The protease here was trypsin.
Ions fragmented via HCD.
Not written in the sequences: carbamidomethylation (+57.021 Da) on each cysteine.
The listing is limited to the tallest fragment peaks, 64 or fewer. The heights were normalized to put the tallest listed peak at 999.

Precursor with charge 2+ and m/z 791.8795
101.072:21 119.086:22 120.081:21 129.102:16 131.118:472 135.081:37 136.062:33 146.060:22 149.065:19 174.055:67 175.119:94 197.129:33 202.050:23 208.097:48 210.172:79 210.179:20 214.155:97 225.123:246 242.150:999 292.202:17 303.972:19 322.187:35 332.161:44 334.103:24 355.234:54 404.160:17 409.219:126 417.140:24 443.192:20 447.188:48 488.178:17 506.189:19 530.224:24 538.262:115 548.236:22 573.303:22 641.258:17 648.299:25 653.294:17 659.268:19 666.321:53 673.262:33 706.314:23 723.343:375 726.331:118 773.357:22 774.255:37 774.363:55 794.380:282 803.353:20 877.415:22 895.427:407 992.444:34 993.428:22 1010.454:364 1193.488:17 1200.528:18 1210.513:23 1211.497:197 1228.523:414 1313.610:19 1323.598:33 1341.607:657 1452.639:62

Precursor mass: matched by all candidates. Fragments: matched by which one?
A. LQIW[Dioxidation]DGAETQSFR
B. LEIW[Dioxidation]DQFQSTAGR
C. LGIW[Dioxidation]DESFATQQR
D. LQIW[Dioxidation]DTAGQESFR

It's D: LQIW[Dioxidation]DTAGQESFR.

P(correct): 90%
Matched peaks: 101.07 (Imm-Q), 120.08 (Imm-F), 175.12 (y1), 214.16 (a2), 225.12 (b2-NH3), 242.15 (b2), 322.19 (y2), 332.16 (int. IW[Dioxidation]), 334.10 (int. W[Dioxidation]D), 355.23 (b3), 409.22 (y3), 447.19 (int. IW[Dioxidation]D), 506.19 (int. W[Dioxidation]DTA), 538.26 (y4), 548.24 (int. IW[Dioxidation]DT), 573.30 (b4), 666.32 (y5), 706.31 (y6-NH3), 723.34 (y6), 726.33 (y12-H2O^2), 794.38 (y7), 877.42 (y8-H2O), 895.43 (y8), 992.44 (y9-H2O), 993.43 (y9-NH3), 1010.45 (y9), 1210.51 (y10-H2O), 1211.50 (y10-NH3), 1228.52 (y10), 1323.60 (y11-H2O), 1341.61 (y11), 1452.64 (y12-NH3)